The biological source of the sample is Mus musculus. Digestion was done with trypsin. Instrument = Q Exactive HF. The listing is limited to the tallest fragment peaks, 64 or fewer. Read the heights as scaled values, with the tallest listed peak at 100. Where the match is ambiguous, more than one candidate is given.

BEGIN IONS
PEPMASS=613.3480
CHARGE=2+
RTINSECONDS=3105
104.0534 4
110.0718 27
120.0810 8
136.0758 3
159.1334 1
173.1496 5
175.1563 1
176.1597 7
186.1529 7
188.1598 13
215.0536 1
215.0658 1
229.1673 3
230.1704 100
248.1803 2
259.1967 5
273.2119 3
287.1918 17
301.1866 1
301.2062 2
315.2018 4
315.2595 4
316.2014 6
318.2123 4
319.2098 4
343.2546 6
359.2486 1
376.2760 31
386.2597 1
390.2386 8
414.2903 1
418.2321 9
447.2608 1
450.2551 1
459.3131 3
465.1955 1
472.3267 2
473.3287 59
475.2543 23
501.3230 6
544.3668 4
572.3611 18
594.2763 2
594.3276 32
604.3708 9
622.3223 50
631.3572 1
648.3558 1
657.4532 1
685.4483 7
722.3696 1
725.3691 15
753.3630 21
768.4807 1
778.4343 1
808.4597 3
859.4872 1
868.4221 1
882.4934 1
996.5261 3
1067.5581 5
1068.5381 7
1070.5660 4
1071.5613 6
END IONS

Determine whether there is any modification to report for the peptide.
Yes, the peptide has a TMT 6/10/11-plex tag on the N-terminus and a TMT 6/10/11-plex tag on K7.

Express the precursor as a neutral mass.
With 1.00728 as the proton mass, (m/z − 1.00728) × 2 = 1224.681 Da.

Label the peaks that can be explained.
376.2760  y1
473.3287  y2
604.3708  y3
808.4597  y5
287.1918  b1
418.2321  b2
475.2543  b3
622.3223  b4
753.3630  b5
359.2486  y1-NH3
259.1967  a1
390.2386  a2
447.2608  a3
594.3276  a4
725.3691  a5
104.0534  immonium M
120.0810  immonium F
230.1704  whole tag

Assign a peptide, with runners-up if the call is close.
(tmt)-GMGFMPK(tmt) 99%

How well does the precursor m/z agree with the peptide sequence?
A theoretical m/z of 613.3455 puts the error at +4.1 ppm.